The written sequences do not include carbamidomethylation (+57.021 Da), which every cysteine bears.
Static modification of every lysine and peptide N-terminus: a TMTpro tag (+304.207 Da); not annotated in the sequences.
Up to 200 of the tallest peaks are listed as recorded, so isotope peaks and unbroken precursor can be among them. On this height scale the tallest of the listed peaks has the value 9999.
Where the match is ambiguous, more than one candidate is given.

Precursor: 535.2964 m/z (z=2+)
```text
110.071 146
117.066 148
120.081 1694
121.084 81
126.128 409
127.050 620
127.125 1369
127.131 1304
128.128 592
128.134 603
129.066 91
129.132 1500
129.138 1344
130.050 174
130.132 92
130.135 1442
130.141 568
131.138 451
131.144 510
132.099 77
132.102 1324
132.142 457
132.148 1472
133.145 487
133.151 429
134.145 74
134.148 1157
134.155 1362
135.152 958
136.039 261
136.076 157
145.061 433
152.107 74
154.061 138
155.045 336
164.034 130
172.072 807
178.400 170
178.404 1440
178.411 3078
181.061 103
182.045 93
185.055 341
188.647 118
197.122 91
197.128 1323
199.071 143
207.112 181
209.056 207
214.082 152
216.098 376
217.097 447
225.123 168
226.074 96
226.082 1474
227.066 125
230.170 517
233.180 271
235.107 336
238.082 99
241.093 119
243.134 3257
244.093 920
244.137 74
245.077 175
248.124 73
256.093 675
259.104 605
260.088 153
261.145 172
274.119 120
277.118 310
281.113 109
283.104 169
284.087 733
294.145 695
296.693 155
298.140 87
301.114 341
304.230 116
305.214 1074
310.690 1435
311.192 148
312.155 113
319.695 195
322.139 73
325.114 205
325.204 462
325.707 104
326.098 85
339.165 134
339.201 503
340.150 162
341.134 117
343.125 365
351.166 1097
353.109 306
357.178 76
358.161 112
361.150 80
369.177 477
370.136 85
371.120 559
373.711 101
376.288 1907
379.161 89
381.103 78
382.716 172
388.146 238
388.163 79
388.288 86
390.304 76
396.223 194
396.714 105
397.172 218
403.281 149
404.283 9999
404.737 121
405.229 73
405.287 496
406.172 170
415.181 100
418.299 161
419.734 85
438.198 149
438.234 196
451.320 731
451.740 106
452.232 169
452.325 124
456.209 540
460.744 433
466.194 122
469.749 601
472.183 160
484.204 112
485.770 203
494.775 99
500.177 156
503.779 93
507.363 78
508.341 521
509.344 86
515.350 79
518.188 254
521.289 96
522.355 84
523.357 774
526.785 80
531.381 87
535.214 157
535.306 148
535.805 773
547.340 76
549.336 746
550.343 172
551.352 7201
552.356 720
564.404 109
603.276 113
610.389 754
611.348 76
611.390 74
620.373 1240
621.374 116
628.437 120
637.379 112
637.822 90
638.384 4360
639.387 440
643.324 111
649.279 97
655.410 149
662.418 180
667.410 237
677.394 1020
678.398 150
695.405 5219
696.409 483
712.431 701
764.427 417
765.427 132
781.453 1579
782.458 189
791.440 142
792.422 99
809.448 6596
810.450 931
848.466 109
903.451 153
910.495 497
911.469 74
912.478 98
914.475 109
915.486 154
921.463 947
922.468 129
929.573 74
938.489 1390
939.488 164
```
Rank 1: VFSGNEL
Assignment confidence: almost certain
PTMs: only the fixed ones | Calculated mass: 1068.5776 Da | Bonds covered: 6 of 6 | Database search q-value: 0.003 | Protein: Phosphopentomutase (PGM2, Q96G03) | Protein positions: 341-347 | Precursor neutral mass: 1068.578 Da | Order not shown by the fragments: none
Peaks accounted for: 117.066: int. SG-CO | 120.081: F immonium | 121.084: F immonium isotope | 126.128: reporter | 127.050: int. SG-H2O | 127.125: reporter | 127.131: reporter | 128.128: reporter | 128.134: reporter | 129.132: reporter | 129.138: reporter | 130.132: reporter | 130.135: reporter | 130.141: reporter | 131.138: reporter | 131.144: reporter | 132.142: reporter | 132.148: reporter | 133.145: reporter | 133.151: reporter | 134.145: reporter | 134.148: reporter | 134.155: reporter | 135.152: reporter | 145.061: int. SG | 172.072: int. GN | 207.112: int. FS-CO | 216.098: int. NE-CO | 217.097: int. FS-H2O | 226.082: int. NE-H2O | 235.107: int. FS | 241.093: int. SGN-H2O | 243.134: y2-H2O | 244.093: int. NE | 244.137: y2-H2O isotope | 259.104: int. SGN | 261.145: y2 | 283.104: int. GNE-H2O | 301.114: int. GNE | 305.214: intact tag | 357.178: y3-H2O | 358.161: y3-NH3 | 376.288: a1 | 388.146: int. SGNE | 404.283: b1 | 405.287: b1 isotope | 406.172: int. FSGN | 415.181: y4-NH3 | 523.357: a2 | 526.785: prec-NH3++ | 551.352: b2 | 552.356: b2 isotope | 610.389: a3 | 611.390: a3 isotope | 620.373: b3-H2O | 621.374: b3-H2O isotope | 638.384: b3 | 639.387: b3 isotope | 649.279: y6-NH3 | 667.410: a4 | 677.394: b4-H2O | 678.398: b4-H2O isotope | 695.405: b4 | 696.409: b4 isotope | 781.453: a5 | 782.458: a5 isotope | 791.440: b5-H2O | 792.422: b5-NH3 | 809.448: b5 | 810.450: b5 isotope | 910.495: a6 | 921.463: b6-NH3 | 922.468: b6-NH3 isotope | 938.489: b6 | 939.488: b6 isotope

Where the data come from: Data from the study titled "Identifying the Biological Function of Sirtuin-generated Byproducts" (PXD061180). The sample analysed here came from Homo sapiens. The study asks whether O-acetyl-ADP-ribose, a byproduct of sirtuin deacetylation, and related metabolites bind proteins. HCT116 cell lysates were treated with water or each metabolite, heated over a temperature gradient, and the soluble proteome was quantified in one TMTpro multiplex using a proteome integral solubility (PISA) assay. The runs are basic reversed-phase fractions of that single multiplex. Sample conditions: strain: HCT116; material: cell lysate; extract: soluble fraction after 48-58 °C heat gradient; multiplexed treatments: water control, O-acetyl-ADP-ribose, ADP-ribose, nicotinamide, NAD, AMP (1 mM each). Protein digestion was performed with trypsin. These are HCD spectra acquired on Orbitrap Fusion Lumos.